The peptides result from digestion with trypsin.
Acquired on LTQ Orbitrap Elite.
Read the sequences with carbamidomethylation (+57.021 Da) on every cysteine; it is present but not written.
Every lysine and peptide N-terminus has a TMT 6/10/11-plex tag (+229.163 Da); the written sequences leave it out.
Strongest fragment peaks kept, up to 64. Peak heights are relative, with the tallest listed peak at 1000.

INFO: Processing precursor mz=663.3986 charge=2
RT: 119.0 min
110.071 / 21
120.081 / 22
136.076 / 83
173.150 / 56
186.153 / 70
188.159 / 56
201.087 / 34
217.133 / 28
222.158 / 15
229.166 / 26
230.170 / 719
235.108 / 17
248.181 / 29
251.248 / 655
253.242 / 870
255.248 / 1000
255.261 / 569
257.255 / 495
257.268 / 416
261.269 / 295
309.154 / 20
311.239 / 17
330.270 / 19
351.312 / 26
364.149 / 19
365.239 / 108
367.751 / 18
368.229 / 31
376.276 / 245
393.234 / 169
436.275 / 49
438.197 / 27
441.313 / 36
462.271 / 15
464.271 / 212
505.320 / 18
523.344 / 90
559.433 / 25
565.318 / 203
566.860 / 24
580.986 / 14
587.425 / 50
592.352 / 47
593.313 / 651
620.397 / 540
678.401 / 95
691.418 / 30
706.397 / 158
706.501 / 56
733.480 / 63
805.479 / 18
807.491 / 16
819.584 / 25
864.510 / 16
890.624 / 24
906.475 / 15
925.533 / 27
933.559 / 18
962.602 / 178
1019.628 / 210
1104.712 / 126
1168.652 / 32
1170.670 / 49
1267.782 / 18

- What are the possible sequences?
  YAEIPFK [confident]

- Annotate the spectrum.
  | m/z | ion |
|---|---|
| 230.170 | whole tag |
| 593.313 | b(3) |
| 620.397 | y(3) |
| 376.276 | y(1) |
| 464.271 | b(2) |
| 565.318 | a(3) |
| 393.234 | b(1) |
| 706.397 | b(4) |
| 365.239 | a(1) |
| 678.401 | a(4) |
| 523.344 | y(2) |
| 136.076 | Imm-Y |
| 733.480 | y(4) |
| 436.275 | a(2) |
| 120.081 | Imm-F |
| 933.559 | y(6) |
Probably co-isolated: KFLDGIYVSEK/3 at m/z 662.73, with y(2) 505.320, y(3) 592.352, y(4) 691.418, b(4) 962.602, b(5) 1019.628